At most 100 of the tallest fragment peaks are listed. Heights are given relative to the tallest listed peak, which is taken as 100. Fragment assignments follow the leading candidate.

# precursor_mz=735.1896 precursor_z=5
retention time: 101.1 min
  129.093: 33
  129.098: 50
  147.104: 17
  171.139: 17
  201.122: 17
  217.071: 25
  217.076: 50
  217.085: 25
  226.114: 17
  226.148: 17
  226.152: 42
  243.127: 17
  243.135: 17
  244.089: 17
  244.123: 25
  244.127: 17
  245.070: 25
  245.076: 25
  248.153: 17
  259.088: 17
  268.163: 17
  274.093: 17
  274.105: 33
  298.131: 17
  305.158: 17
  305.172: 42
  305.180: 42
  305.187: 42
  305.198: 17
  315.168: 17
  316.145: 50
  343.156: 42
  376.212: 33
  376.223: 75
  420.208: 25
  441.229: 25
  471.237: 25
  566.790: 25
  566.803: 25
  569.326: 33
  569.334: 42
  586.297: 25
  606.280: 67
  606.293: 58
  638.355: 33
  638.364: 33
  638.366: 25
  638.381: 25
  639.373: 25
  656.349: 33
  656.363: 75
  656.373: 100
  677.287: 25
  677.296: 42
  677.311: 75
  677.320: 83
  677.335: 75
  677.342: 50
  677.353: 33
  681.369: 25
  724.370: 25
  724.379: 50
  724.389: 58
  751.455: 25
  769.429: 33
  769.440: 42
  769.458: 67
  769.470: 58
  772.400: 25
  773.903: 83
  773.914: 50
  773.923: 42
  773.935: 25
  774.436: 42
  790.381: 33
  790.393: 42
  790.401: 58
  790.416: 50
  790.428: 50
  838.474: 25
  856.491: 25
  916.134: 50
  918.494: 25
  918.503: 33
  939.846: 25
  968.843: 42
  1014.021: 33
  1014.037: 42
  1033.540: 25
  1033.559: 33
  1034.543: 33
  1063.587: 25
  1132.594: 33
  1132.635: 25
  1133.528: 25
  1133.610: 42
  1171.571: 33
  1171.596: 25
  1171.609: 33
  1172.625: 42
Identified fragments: y3 (305.180), y4 (420.208), y6 (606.280), y7 (677.311), y8 (790.393), y9 (918.494), y11 (1132.594), y11++ (566.790), y14++ (724.370), y15++ (773.903), b2 (226.152), b5 (569.326), b6 (656.363), b7 (769.440), b8 (856.491), b11 (1171.596), b11++ (586.297), b18++ (1014.021), b6-H2O (638.355), b7-H2O++ (376.223), b8-H2O (838.474), int. SAD (274.105)
Peptide call: KPTLESLSADELEELKNEVVSEVVDKIAGEDGTK (prob. 0.90)
Modifications: none | Molecular formula: C157H263N39O61 | Calculated monoisotopic mass: 3670.8677 Da | Precursor mass error: +12.0 ppm | Matched intensity: 25% | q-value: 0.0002 | Neutral mass: 3670.912 Da | Residues whose order the peaks leave open: K1-P2, T3-E5, A9-E11, L12-E18, S21-V23, V24-D25, G29-E30, G32-K34

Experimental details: The sample analysed here came from Chlamydomonas reinhardtii. The protein sample was treated with trypsin for digestion. Spectrometer: TripleTOF 5600.